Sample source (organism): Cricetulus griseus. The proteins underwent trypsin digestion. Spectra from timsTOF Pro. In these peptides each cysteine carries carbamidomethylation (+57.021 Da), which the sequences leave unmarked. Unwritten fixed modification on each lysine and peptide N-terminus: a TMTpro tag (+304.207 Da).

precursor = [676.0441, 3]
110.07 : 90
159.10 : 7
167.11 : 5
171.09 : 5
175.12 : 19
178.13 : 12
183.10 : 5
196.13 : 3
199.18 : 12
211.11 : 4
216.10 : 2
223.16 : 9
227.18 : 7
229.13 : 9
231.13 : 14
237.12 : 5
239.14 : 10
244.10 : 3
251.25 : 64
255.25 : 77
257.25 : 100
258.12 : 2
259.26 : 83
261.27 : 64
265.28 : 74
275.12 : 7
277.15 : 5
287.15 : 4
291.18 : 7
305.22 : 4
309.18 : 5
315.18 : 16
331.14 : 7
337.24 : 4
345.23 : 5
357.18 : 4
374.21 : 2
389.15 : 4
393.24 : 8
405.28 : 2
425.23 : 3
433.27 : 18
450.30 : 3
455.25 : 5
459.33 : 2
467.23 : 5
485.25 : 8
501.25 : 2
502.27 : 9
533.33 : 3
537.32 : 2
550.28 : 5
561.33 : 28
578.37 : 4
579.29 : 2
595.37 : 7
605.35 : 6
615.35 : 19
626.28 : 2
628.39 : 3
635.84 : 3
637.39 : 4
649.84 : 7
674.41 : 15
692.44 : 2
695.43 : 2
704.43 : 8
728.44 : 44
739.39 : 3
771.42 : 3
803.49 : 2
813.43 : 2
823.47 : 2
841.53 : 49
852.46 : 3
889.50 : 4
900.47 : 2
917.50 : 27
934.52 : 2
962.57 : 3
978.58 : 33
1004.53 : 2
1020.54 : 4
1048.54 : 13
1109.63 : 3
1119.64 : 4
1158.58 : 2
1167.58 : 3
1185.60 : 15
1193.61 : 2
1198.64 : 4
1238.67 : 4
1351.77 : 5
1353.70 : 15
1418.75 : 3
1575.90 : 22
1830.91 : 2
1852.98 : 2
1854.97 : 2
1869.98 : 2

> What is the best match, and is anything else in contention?
QQINEMHLLIQQAR (confidence 99%)

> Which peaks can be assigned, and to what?
175.12 y1, 374.21 y3, 502.27 y4, 615.35 y5, 728.44 y6, 841.53 y7, 978.58 y8, 1109.63 y9, 1238.67 y10, 433.27 b1, 561.33 b2, 674.41 b3, 917.50 b5, 1048.54 b6, 1185.60 b7, 649.84 b8++, 229.13 y2-NH3, 357.18 y3-NH3, 485.25 y4-NH3, 771.42 b4-NH3, 900.47 b5-NH3, 1167.58 b7-H2O, 405.28 a1, 533.33 a2, 889.50 a5, 1020.54 a6, 110.07 Imm-H, 305.22 cleaved tag

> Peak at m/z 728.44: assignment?
m/z 728.44 = y6; the last 6 residues (LIQQAR), charge 1+.

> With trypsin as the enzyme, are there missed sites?
Missed cleavages: none.